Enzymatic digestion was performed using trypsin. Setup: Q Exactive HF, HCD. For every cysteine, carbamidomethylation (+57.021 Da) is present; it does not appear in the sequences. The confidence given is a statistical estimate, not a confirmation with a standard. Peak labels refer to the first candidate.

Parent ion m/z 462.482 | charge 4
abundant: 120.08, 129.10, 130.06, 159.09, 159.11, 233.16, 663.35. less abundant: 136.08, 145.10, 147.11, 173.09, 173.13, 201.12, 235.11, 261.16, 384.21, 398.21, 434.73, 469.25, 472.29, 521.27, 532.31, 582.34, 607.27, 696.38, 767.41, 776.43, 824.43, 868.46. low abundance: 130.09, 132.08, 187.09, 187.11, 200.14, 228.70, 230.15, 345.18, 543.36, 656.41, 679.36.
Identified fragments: 147.11 (y(1) +K), 261.16 (y(2) +N), 398.21 (y(3) +H), 469.25 (y(4) +A), 582.34 (y(5) +L), 696.38 (y(6) +N), 767.41 (y(7) +A), 384.21 (y(7)++), 868.46 (y(8) +T), 434.73 (y(8)++), 230.15 (b(2) +TK), 345.18 (b(3) +D), 173.09 (b(3)++), 607.27 (b(5) +FD), 129.10 (y(1)-H2O), 130.09 (y(1)-NH3), 679.36 (y(6)-NH3), 159.11 (internal-SV-CO), 173.13 (internal-VT-CO), 187.11 (internal-SV), 201.12 (internal-VT), 120.08 (imm F), 159.09 (imm W)
Match: TKDFDWSVTANLAHNK
Est. probability: 99%
Calculated mass: 1845.9010 Da
Matched intensity: 61%